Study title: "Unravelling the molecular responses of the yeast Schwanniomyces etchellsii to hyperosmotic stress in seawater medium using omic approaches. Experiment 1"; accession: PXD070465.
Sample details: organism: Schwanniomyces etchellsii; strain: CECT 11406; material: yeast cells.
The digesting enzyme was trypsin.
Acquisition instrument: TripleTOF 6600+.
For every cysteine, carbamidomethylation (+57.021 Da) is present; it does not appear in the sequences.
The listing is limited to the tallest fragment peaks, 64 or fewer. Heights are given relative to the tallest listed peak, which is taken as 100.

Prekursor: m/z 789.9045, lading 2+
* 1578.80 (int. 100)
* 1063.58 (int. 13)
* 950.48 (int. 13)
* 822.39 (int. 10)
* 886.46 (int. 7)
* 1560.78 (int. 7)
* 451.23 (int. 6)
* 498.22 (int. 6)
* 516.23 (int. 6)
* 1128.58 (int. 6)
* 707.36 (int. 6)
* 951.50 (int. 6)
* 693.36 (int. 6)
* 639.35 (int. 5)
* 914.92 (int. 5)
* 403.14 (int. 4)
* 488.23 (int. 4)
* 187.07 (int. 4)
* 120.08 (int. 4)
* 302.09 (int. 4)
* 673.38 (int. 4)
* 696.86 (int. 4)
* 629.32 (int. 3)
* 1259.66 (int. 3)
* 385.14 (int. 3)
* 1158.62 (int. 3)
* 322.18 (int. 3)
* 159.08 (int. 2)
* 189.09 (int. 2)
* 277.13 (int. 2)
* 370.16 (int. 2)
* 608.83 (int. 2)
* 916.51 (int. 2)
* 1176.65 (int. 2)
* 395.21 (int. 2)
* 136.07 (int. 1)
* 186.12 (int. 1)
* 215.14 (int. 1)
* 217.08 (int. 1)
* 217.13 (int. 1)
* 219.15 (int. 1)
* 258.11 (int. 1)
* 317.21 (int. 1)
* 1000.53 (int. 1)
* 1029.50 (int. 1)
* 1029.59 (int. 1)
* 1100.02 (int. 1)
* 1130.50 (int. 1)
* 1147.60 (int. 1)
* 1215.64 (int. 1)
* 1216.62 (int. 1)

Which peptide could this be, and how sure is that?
{"DADTLLKELEERF": 0.99}

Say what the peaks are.
120.08 = Imm-F | 159.08 = a2 | 187.07 = b2 | 189.09 = internal-DT-CO | 217.08 = internal-DT | 302.09 = b3 | 322.18 = y2 | 385.14 = b4-H2O | 403.14 = b4 | 451.23 = y3 | 488.23 = a5 | 498.22 = b5-H2O | 516.23 = b5 | 629.32 = b6 | 639.35 = y10++ | 693.36 = y5 | 696.86 = y11++ | 707.36 = b12++ | 822.39 = y6 | 886.46 = b8 | 950.48 = y7 | 1063.58 = y8 | 1128.58 = b10 | 1158.62 = y9-H2O | 1176.65 = y9 | 1578.80 = precursor
Probably co-isolated: LPLVGGHEGAGEVVAIGENVTGWELGDLAGIK (4+, m/z 790.17): 317.21 = y3 | 673.38 = y7 | 1216.62 = b13 | 1259.66 = y12